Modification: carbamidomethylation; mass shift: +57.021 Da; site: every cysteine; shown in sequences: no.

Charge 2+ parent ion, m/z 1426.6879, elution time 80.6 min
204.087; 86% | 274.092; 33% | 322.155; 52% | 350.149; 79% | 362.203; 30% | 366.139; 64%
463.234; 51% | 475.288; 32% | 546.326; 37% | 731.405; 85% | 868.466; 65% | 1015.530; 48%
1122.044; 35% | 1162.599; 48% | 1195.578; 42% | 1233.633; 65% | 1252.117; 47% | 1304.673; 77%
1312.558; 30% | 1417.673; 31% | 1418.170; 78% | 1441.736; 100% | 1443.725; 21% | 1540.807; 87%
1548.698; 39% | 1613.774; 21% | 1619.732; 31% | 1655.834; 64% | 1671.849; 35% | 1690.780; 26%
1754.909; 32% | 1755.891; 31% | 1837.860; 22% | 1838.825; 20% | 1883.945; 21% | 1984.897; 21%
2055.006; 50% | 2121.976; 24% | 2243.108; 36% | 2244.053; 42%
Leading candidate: WYLFGMGNEVDVHAAFFHGQALTNK (prob. 0.99)
Elemental formula: C133H186N34O35S; Calculated mass: 2851.3541 Da; Precursor error: +2.5 ppm; Intensity explained: 79%; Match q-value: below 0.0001; Taxon: Homo sapiens; Observed mass: 2851.361 Da
Assigned peaks: a2 = 322.16, b2 = 350.15, y3 = 362.20, b3 = 463.23, y4 = 475.29, y5 = 546.33, y7 = 731.41, y8 = 868.47, y9 = 1015.53, y21^2 = 1122.04, y10 = 1162.60, y22^2 = 1195.58, y11 = 1233.63, y23^2 = 1252.12, y12 = 1304.67, b11 = 1312.56, parent-18^2 = 1417.67, parent-17^2 = 1418.17, y13 = 1441.74, y14 = 1540.81, b13 = 1548.70, b14 = 1619.73, y15 = 1655.83, b15 = 1690.78, y16 = 1754.91, b16 = 1837.86, y17 = 1883.95, b17 = 1984.90, y19 = 2055.01, b18 = 2121.98

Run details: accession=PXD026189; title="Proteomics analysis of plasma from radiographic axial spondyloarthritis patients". The sample was obtained from Homo sapiens. Digestion was done with trypsin. MS used: Q Exactive HF.